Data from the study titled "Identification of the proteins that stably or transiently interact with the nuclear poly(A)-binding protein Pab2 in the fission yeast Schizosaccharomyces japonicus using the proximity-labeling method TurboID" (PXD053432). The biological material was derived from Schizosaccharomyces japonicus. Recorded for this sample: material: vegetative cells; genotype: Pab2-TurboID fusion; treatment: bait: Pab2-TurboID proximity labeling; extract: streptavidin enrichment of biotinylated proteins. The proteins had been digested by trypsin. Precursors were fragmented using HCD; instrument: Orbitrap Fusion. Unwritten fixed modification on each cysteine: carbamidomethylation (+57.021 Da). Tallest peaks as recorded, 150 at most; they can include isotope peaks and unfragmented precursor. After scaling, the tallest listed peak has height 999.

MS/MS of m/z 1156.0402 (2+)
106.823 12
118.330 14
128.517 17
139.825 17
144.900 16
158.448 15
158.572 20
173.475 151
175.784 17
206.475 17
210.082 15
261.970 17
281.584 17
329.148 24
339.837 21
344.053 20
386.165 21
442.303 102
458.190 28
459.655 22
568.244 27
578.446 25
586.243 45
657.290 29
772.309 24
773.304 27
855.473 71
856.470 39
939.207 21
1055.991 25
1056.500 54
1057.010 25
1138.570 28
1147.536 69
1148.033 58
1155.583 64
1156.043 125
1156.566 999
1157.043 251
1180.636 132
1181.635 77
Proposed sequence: AEAGEQADETEPEVHFEPVVK, 90%
Mods: none
Elemental formula: C100H151N25O38
Calculated mass: 2310.0652 Da
Precursor error: +0.3 ppm
Explained intensity: 35%
Backbone bonds with an ion: 9 of 20
Fragment matches: 329.148 (b4) | 386.165 (AGEQ internal) | 442.303 (y4) | 458.190 (b5) | 568.244 (b6-H2O) | 586.243 (b6) | 657.290 (b7) | 772.309 (b8) | 855.473 (y7) | 856.470 (y7 13C) | 1055.991 (y19++) | 1056.500 (y19++ 13C) | 1057.010 (y19++ 13C2) | 1147.536 (prec-NH3++) | 1148.033 (prec-NH3++ 13C) | 1156.043 (prec++) | 1180.636 (y10) | 1181.635 (y10 13C)